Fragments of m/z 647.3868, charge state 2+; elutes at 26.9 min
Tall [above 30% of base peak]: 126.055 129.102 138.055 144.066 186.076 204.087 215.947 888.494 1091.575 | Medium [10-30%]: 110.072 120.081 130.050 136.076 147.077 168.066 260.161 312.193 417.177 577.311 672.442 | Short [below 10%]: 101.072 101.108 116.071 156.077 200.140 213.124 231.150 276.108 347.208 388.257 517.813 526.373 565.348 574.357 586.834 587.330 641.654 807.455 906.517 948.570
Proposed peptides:
1. KAFFQGKVKIQ (almost certain)
Elemental formula: C62H100N16O14 | Backbone bonds with an ion: 7 of 10 | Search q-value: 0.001 | Source protein: Sterol carrier protein 2 (HERILL_LOCUS1916, A0A7R8YMX0) | Protein positions: 468-478 | Observed mass: 1292.759 Da
Explained peaks: y1 (147.077) | y2 (260.161) | y3 (388.257) | y6 (672.442) | b2 (200.140) | b3 (347.208) | b7 (807.455) | b8 (906.517) | b9++ (517.813) | b10++ (574.357) | y1-NH3 (130.050) | b10-H2O++ (565.348) | a1 (101.108) | imm. Q (101.072) | imm. F (120.081)

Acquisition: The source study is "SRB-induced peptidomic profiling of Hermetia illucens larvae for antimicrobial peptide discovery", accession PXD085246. The sample under study is from Hermetia illucens. Sample details: material: whole larvae; time: fifth-instar larvae, 24 h after challenge; treatment: untreated control; extract: 8 M urea lysate, ultrafiltration filtrate (peptides). No protease digestion was performed before the peptides were measured. Instrument: Q Exactive HF-X; fragmentation: HCD.